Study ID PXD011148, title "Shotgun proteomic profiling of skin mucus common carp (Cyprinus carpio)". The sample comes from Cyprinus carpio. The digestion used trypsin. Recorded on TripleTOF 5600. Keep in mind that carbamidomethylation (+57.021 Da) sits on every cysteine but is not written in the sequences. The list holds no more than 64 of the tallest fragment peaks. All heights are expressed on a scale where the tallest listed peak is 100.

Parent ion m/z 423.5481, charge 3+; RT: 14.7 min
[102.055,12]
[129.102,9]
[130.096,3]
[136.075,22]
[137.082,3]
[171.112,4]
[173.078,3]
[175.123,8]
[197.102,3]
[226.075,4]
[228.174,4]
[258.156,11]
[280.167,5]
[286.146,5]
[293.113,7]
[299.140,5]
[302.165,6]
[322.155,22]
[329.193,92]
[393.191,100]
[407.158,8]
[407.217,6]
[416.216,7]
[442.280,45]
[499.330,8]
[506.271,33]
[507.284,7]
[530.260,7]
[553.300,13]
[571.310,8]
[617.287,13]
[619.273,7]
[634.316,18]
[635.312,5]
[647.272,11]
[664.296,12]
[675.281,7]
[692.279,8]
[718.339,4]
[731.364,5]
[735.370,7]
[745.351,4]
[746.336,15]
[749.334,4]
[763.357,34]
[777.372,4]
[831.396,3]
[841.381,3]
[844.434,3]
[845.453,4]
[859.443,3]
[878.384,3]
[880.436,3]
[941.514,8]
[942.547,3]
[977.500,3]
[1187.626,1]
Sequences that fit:
1. VKYENELAM(+15.99)R	80%
2. VKYENELSMR	15%
Neutral mass: 1267.622 Da
Interpreted peaks, taking the likeliest candidate: 393.191 (y3); 329.193 (y3-64); 763.357 (b6); 506.271 (y4); 136.075 (Imm-Y); 322.155 (y2); 634.316 (b5); 746.336 (b6-17); 617.287 (b5-17); 102.055 (Imm-E); 258.156 (y2-64); 407.158 (internal YEN); 293.113 (internal YE); 735.370 (a6); 731.364 (y6-18); 635.312 (y5); 228.174 (b2); 745.351 (b6-18); 197.102 (y3^2+)